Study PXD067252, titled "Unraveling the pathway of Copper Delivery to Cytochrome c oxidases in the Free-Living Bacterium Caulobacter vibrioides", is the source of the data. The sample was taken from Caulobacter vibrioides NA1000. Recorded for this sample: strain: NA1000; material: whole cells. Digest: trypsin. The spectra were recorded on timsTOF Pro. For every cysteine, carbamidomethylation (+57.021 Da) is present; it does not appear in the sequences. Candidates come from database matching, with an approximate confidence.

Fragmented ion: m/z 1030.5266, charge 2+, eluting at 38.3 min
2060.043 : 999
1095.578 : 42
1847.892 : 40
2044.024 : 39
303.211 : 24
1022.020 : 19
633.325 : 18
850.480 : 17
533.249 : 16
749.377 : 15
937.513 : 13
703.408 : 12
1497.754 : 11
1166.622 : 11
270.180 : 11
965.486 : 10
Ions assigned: 303.211 [y2 +KR]; 703.408 [y6]; 850.480 [y7 +F]; 937.513 [y8 +S]; 1095.578 [y10 +GT]; 1166.622 [y11 +A]; 1847.892 [y17]; 270.180 [b3 +VLG]; 633.325 [b6 +YEA]; 965.486 [b9 +NFA]; 1022.020 [precursor-NH3^2+]; 2060.043 [precursor]
Peptide matches:
* VLGYEANFAGTSFATLDKR (99%)
PTMs: none
Elemental formula: C93H142N24O29
Bonds covered: 9 of 18
Stretches of unproven order: V1-L2, Y4-A6, N7-F8, G10-T11, A14-D17, K18-R19